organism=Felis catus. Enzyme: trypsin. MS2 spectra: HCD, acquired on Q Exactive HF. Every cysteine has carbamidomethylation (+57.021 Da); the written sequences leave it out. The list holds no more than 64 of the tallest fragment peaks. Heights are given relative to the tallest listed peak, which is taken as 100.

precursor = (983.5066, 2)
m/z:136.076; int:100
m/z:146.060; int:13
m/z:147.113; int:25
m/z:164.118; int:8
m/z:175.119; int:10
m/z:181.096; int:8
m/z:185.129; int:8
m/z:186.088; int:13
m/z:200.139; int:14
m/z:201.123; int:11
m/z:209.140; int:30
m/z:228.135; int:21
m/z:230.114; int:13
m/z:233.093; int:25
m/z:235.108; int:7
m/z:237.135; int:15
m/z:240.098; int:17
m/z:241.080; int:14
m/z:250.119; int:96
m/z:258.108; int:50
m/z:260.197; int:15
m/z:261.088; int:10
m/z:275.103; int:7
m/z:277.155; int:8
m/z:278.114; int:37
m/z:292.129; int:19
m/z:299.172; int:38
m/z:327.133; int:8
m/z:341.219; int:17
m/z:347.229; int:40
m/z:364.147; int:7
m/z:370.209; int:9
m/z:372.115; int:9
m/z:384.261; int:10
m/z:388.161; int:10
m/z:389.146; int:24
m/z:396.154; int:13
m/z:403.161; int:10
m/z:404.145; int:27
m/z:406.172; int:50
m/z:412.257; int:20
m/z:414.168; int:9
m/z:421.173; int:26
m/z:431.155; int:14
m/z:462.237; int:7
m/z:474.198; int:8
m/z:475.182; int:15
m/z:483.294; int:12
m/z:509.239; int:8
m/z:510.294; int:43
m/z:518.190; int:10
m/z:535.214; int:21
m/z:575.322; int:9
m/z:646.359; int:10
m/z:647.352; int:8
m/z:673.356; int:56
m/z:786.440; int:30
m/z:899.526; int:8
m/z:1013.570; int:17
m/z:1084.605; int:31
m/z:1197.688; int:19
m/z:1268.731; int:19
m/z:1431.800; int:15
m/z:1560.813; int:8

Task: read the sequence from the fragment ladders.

The precursor ion (m/z 983.5066, charge 2+) has a neutral mass of 1964.999 Da.

The y ions, taken from the C-terminus, build up from water plus a proton (19.018):
y1 147.113: +128.095 = K
y2 260.197: +113.084 = L/I
y3 347.229: +87.032 = S
y4 510.294: +163.065 = Y
y5 673.356: +163.062 = Y
y6 786.440: +113.084 = L/I
y7 899.526: +113.086 = L/I
y8 1013.570: +114.044 = N
y9 1084.605: +71.035 = A
y10 1197.688: +113.083 = L/I
y11 1268.731: +71.043 = A
y12 1431.800: +163.069 = Y
Whole peptide (MH+) minus the last y ion: 534.21 = an unassigned stretch

Here is the b series, read from the N-terminus and starting from a proton (1.007):
b2 278.114: +277.107 = a gap consistent with N + Y
b3 406.172: +128.058 = Q
b4 535.214: +129.042 = E

Partial sequence: (277.107 Da)QEYALANLLYYSLK. Any L could be I.

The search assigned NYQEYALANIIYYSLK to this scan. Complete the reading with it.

NY accounts for the 277.107 gap (calc. 277.106).
Whole peptide: calculated 1964.988 Da, measured 1964.999.

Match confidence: very strong
Explained peaks: 147.113: y1 +K; 260.197: y2 +L; 347.229: y3 +S; 510.294: y4 +Y; 673.356: y5 +Y; 786.440: y6 +I; 899.526: y7 +I; 1013.570: y8 +N; 1084.605: y9 +A; 1197.688: y10 +L; 1268.731: y11 +A; 1431.800: y12 +Y; 278.114: b2 +NY; 406.172: b3 +Q; 535.214: b4 +E; 261.088: b2-NH3; 388.161: b3-H2O; 389.146: b3-NH3; 518.190: b4-NH3; 250.119: a2; 185.129: int(AL); 186.088: int(AN); 200.139: int(NI-CO); 201.123: int(SL); 228.135: int(NI); 230.114: int(QE-CO); 235.108: int(YA); 240.098: int(QE-H2O); 258.108: int(QE); 277.155: int(IY); 292.129: int(YQ); 299.172: int(LAN); 327.133: int(YY); 341.219: int(NII); 370.209: int(ALAN); 396.154: int(YYS-H2O); 403.161: int(YQE-H2O); 412.257: int(LANI); 414.168: int(YYS); 421.173: int(YQE); 136.076: imm(Y)